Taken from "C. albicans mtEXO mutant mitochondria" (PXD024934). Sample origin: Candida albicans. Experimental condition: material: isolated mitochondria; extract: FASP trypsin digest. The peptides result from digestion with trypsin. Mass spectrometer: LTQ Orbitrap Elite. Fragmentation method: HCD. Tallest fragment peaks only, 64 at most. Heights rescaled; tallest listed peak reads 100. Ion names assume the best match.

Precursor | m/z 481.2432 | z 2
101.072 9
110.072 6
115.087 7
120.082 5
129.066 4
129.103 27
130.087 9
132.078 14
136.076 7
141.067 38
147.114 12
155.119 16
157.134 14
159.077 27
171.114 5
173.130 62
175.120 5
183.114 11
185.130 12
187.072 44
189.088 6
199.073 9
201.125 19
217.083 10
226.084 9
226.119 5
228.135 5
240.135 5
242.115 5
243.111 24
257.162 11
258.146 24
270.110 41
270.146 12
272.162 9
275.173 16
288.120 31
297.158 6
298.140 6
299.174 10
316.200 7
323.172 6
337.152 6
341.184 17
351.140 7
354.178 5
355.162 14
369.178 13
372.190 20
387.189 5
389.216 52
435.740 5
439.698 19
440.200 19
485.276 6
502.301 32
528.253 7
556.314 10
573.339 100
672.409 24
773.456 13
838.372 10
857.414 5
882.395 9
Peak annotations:
147.11: y1
129.10: y1-H2O
130.09: y1-NH3
201.13: a2
Call: LDNC(+57.02)VVNK (prob. 0.60)
Probably co-isolated: ADTVAINQK, charge 2, m/z 480.26; its peaks: b2 187.07, y2 275.17, b3 288.12, b4 387.19, y3 389.22, y4 502.30, y5 573.34, y7 773.46